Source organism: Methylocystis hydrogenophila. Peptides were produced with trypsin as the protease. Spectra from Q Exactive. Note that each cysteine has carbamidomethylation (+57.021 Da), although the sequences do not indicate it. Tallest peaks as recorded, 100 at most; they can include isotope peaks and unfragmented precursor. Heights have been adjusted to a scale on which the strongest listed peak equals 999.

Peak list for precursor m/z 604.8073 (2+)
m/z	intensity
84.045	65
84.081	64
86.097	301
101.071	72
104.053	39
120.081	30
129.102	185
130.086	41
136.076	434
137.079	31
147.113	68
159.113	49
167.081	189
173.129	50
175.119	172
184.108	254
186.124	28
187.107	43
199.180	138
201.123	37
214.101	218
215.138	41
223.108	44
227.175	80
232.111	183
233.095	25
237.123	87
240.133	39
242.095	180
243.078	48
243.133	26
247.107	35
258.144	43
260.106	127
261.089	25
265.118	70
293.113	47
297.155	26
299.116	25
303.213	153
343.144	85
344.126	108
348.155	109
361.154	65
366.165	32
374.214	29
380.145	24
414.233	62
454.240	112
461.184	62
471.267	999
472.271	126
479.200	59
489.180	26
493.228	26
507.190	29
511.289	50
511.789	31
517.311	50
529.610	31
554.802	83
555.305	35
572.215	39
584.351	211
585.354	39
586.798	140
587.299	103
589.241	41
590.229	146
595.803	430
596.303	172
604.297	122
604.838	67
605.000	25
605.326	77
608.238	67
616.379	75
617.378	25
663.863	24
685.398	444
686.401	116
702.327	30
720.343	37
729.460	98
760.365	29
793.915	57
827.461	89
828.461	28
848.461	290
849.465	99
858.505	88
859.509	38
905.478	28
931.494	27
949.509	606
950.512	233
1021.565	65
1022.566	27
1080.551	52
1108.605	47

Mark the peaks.
471.267  y4
949.509  y8
685.398  y6
136.076  immonium Y
595.803  prec-H2O++
86.097  immonium L/I
848.461  y7
950.512  y8 M+1
584.351  y5
232.111  a2
242.095  b2-H2O
175.119  y1
596.303  prec-H2O++ M+1
260.106  b2
472.271  y4 M+1
686.401  y6 M+1
454.240  y4-NH3
348.155  internal-TYT-H2O
344.126  b3-NH3
849.465  y7 M+1
237.123  internal-TY-CO
343.144  b3-H2O
101.071  a1
265.118  internal-TY
608.238  b5-NH3
84.045  immonium Q-NH3
361.154  b3
1080.551  y9
243.078  b2-NH3
215.138  internal-TI
585.354  y5 M+1
104.053  immonium M
720.343  b6-H2O
247.107  internal-TY-H2O
366.165  internal-TYT
137.079  immonium Y M+1
507.190  b4-NH3
374.214  y3
931.494  y8-H2O
297.155  internal-PAQ
233.095  internal-MT

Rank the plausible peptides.
* QMTYTIPAQR: 0.99

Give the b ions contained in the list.
b2 and b3.